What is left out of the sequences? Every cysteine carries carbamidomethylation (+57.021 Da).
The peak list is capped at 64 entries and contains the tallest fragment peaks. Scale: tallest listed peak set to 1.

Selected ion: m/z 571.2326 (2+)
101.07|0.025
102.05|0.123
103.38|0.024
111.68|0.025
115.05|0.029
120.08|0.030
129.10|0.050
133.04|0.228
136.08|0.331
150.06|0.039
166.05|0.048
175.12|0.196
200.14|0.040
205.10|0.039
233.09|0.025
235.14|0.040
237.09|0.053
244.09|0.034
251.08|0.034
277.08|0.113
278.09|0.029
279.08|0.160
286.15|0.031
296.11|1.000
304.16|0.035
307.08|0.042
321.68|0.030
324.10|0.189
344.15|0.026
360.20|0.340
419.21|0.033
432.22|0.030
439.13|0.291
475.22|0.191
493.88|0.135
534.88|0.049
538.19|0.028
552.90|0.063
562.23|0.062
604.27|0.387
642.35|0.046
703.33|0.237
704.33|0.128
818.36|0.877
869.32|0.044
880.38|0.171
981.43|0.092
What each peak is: y1 = 175.12, y3 = 360.20, y4 = 475.22, y5 = 604.27, y6 = 703.33, y7 = 818.36, y8 = 981.43, b2 = 324.10, b3 = 439.13, b4 = 538.19, y2-NH3 = 286.15, a1 = 133.04, a2 = 296.11, precursor-H2O²⁺ = 562.23, imm(Q) = 101.07, imm(E) = 102.05, imm(Y) = 136.08
Ranked matches: {"CYDVEDGQR": "99%"}
Mods: only the fixed ones; Calculated monoisotopic mass: 1140.4506 Da; Explained intensity: 74%; Cleavages seen: 7 of 8; From protein: Transmembrane 9 superfamily member 2 (TM9SF2, Q99805); Protein's organism: Homo sapiens; Neutral mass: 1140.451 Da

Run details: Sample origin: Homo sapiens. Conditions of this sample: material: colorectal tissue, microdissected cells (FFPE); clinical group: normal mucosa. Fragmented using HCD.